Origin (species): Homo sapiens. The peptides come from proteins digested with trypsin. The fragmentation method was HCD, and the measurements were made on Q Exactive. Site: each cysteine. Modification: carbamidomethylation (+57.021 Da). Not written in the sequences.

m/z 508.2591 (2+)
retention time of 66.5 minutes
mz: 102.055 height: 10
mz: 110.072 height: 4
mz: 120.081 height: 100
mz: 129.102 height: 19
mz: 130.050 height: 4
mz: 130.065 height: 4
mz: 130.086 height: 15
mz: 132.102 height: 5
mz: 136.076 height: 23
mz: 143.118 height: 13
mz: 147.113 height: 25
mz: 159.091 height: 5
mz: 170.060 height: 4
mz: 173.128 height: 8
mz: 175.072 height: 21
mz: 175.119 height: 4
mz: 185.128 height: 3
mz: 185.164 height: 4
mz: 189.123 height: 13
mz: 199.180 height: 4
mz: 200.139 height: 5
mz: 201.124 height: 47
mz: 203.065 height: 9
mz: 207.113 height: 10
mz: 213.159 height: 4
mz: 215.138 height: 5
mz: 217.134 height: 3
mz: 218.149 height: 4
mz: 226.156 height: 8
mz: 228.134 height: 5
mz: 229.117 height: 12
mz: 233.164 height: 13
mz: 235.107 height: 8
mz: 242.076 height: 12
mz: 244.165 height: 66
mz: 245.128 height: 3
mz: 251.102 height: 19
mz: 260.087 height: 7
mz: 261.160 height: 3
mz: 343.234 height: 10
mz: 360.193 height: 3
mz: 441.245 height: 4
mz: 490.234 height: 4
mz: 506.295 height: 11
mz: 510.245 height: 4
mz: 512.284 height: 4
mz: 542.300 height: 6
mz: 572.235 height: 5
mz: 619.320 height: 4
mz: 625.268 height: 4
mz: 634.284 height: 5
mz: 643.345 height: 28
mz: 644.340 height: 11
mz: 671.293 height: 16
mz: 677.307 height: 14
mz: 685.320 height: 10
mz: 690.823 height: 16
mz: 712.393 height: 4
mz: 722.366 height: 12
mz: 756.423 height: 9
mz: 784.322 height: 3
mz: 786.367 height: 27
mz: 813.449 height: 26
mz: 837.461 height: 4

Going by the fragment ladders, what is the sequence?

Precursor (2+) at m/z 508.2591: neutral mass 1014.504 Da.

We read the y series from the C-terminus, starting from water plus a proton (19.018):
y1 147.113: +128.095 = K
y3 441.245: +294.132 = possibly F + F
y4 542.300: +101.055 = T
y5 643.345: +101.045 = T
y6 756.423: +113.078 = L/I
y7 813.449: +57.026 = G
Taking the last y ion from MH+ leaves 202.06 = a gap that fits A + M, or D + S (order open)

b series (read from the N-terminus; start 1.007, a proton):
b2 203.065: +202.058 = a gap that fits A + M, or D + S (order open)
b3 260.087: +57.022 = G

Reading, N- to C-terminus: [gap 202.058]GLTT[gap 294.132]K (unresolved stretches are given as masses). Mass does not tell L from I, so L stands for either.

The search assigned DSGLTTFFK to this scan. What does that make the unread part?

202.058 Da is DS, whose residues add up to 202.059.
294.132 Da is FF, whose residues add up to 294.137.
The peptide's calculated mass is 1014.502 Da.

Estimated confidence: 99%
Peak labels:
120.081,immonium F
643.345,y5
813.449,y7
147.113,y1
175.072,a2
129.102,y1-H2O
130.086,y1-NH3
242.076,b3-H2O
203.065,b2
756.423,y6
260.087,b3
542.300,y4
441.245,y3